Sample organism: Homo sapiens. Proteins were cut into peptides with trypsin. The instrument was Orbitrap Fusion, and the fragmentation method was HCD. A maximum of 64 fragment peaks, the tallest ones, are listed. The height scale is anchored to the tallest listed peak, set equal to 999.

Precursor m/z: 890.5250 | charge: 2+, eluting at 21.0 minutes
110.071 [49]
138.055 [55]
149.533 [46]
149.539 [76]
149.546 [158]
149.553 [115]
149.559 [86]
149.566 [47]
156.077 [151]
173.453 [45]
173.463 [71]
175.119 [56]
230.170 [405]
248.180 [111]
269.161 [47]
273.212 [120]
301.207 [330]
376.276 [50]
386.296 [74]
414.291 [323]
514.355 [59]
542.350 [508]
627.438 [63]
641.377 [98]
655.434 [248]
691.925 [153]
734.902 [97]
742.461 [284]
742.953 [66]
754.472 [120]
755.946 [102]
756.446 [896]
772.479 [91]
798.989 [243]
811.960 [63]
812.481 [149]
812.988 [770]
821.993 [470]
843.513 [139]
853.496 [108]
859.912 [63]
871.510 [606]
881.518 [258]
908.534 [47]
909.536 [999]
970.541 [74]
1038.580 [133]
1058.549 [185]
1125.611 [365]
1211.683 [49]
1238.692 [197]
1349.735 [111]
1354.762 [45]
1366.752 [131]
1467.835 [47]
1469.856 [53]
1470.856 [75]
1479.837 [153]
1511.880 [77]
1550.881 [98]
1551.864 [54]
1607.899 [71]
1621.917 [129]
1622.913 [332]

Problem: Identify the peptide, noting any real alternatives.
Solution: (tmt)-ALQLSEPGK(tmt)EIH
Estimated confidence: 99%

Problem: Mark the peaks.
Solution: 156.077 y1; 269.161 y2; 812.481 y5; 909.536 y6; 1038.580 y7; 1125.611 y8; 1238.692 y9; 1366.752 y10; 1479.837 y11; 301.207 b1; 414.291 b2; 542.350 b3; 655.434 b4; 742.461 b5; 871.510 b6; 691.925 b9++; 1511.880 b10; 756.446 b10++; 812.988 b11++; 1349.735 y10-NH3; 853.496 b6-H2O; 273.212 a1; 386.296 a2; 514.355 a3; 627.438 a4; 843.513 a6; 881.518 precursor-H2O++; 641.377 internal-EPGK(tmt); 110.071 H immonium; 230.170 cleaved tag

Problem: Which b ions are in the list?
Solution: b1, b2, b3, b4, b5, b6, b9, b10 and b11.

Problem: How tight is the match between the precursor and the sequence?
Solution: From the calculated m/z, 890.5221, an error of +3.3 ppm follows.